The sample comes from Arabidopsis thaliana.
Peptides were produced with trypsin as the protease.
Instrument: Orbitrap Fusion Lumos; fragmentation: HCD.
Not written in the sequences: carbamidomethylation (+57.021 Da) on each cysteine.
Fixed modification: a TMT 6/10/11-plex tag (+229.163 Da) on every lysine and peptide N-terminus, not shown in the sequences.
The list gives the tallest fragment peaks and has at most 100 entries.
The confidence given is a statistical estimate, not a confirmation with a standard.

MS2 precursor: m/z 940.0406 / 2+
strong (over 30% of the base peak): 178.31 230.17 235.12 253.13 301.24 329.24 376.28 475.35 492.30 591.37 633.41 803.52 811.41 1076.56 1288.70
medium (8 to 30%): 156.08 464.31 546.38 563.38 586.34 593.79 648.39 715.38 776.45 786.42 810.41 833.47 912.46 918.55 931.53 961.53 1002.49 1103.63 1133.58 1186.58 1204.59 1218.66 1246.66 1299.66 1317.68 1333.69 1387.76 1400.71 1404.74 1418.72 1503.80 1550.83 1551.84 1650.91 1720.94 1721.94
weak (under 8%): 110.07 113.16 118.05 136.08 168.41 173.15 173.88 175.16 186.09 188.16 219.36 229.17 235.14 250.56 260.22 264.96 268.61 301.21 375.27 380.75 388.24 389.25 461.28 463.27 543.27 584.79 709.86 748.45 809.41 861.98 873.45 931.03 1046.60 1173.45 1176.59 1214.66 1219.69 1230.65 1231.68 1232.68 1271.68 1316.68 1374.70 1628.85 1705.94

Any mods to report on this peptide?
No modification to report.

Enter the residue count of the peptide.
It has 14 residues.

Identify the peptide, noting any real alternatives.
* VYVGQGQDGISAVK (confident, 99%)

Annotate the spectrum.
imm(Y): 136.08
internal-GQ: 186.09
whole tag: 230.17
a1: 301.24
b1: 329.24
y1: 376.28
a2: 464.31
y2: 475.35
b2: 492.30
y3: 546.38
a3: 563.38
b3: 591.37
y4: 633.41
b4: 648.39
a5: 748.45
b5: 776.45
y6: 803.52
b6: 833.47
y7: 918.55
p-H2O++: 931.03
p-NH3++: 931.53
b7: 961.53
y8: 1046.60
b8: 1076.56
y9: 1103.63
b9: 1133.58
y10-NH3: 1214.66
a10: 1218.66
y10: 1231.68
b10: 1246.66
y11-NH3: 1271.68
y11: 1288.70
b11-NH3: 1316.68
b11: 1333.69
y12: 1387.76
b12: 1404.74
b13: 1503.80
y13: 1550.83
y13 13C: 1551.84

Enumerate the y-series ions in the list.
y1, y2, y3, y4, y6, y7, y8, y9, y10, y11, y12 and y13.